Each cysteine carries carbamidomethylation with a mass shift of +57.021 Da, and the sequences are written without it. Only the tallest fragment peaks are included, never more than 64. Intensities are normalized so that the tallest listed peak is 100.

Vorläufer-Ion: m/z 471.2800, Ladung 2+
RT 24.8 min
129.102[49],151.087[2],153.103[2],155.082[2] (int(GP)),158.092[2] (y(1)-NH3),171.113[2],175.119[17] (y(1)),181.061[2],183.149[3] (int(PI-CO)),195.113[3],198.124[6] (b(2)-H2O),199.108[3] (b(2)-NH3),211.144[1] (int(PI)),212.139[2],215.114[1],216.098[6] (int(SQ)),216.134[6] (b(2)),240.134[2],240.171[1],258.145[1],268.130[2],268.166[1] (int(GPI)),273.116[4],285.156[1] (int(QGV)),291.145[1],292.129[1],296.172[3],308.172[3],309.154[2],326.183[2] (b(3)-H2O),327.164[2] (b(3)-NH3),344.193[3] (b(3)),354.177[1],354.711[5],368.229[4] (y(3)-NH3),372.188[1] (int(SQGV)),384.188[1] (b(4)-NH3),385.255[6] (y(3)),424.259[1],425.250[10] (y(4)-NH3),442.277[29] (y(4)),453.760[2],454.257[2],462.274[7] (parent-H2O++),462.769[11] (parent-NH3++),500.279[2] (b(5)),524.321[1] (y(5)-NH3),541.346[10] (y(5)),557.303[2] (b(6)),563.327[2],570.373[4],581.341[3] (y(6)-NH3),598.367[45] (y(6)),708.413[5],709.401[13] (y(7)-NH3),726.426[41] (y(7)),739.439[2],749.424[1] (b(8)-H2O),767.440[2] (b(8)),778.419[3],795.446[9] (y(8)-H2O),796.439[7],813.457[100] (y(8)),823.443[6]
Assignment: KSQGVGPIR [confident]
Elemental formula: C40H72N14O12 | Theoretical neutral mass: 940.5454 Da | Precursor mass error: +0.0 ppm | Explained intensity: 74% | Species: Homo sapiens | Neutral mass: 940.545 Da | Residues the ladder does not order: P7-I8

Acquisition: The analysed material came from Homo sapiens. Digestion was done with trypsin. Peptides were fragmented with HCD.